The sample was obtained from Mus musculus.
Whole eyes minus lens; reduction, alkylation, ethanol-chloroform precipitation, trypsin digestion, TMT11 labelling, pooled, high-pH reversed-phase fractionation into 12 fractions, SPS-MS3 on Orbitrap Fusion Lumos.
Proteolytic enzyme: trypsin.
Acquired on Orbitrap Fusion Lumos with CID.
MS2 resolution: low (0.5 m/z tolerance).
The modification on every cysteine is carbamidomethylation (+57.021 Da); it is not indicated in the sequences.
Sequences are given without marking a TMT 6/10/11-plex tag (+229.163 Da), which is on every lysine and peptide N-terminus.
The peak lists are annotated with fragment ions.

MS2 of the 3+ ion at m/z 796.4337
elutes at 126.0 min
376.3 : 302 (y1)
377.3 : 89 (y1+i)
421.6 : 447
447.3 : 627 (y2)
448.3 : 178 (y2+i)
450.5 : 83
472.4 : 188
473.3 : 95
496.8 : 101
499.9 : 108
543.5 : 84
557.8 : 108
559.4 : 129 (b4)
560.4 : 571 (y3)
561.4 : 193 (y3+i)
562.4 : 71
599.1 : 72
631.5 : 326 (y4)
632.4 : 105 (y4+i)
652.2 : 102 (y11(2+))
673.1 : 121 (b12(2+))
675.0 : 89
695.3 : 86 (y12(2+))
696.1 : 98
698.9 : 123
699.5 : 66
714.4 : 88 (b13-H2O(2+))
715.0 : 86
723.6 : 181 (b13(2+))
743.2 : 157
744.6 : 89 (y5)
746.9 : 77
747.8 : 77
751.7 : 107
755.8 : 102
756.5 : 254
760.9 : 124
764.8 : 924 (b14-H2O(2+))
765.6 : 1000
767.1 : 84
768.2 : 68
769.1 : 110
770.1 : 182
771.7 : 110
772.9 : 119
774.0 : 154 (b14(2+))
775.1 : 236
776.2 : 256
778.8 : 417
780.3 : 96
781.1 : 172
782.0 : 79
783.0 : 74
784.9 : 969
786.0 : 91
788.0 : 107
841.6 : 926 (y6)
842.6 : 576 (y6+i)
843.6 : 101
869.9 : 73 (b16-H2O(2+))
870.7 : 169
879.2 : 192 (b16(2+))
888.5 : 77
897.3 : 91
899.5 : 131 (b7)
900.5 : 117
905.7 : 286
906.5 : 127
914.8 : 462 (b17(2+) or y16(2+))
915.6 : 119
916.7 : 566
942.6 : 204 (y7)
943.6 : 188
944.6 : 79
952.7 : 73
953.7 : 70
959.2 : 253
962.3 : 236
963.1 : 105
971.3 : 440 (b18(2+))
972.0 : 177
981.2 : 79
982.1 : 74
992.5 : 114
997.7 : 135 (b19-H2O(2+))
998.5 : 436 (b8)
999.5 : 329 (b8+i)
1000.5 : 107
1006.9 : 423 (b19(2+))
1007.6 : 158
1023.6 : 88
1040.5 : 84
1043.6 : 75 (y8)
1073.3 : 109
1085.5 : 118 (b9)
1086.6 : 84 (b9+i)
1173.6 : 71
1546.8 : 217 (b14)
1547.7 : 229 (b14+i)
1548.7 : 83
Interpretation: NGASPNEVSSN[+0.9840]GTTPLAIAK 0.75